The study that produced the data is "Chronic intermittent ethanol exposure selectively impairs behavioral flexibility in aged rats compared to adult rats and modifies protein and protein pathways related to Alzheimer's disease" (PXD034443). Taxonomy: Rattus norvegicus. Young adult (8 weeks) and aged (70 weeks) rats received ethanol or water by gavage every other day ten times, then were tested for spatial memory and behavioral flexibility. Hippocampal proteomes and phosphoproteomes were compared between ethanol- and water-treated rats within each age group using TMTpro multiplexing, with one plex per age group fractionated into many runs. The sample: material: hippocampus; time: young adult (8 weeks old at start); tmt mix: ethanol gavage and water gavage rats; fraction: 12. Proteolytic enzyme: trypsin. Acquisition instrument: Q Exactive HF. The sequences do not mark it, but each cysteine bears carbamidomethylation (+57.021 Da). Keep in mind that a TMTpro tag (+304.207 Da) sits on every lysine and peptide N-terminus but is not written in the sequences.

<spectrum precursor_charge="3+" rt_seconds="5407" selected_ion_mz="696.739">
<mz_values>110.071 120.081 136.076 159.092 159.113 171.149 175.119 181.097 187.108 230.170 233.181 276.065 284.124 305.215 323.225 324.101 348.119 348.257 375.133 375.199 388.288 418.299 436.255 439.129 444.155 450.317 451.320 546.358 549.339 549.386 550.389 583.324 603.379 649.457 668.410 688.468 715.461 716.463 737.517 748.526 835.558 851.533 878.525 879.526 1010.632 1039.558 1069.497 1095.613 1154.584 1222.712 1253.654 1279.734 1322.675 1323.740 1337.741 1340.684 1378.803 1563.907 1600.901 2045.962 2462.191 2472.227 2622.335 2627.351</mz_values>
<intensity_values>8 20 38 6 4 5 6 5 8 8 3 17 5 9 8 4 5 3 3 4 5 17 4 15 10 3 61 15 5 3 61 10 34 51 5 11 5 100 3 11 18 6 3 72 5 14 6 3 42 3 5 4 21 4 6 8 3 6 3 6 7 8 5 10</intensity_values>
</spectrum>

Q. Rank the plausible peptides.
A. LQGLYCDVSVVVK
Probability correct: 0.99

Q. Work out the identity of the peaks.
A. {"136.08": "Imm-Y", "159.11": "internal VS-28", "187.11": "internal VS", "276.07": "internal CD", "305.22": "tag ion", "324.10": "internal YC", "375.13": "internal CDV", "418.30": "b1", "439.13": "internal YCD", "451.32": "y1", "546.36": "b2", "550.39": "y2", "603.38": "b3", "649.46": "y3", "688.47": "a4", "716.46": "b4", "748.53": "y4", "835.56": "y5", "851.53": "a5", "879.53": "b5", "1039.56": "b6", "1154.58": "b7", "1253.65": "b8", "1322.68": "b9-18", "1340.68": "b9"}

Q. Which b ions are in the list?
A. b1, b2, b3, b4, b5, b6, b7, b8 and b9.

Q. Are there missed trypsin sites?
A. No site was missed.

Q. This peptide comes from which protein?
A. Nucleus accumbens-associated protein 1 (Nacc1, O35260), residues 25 to 37.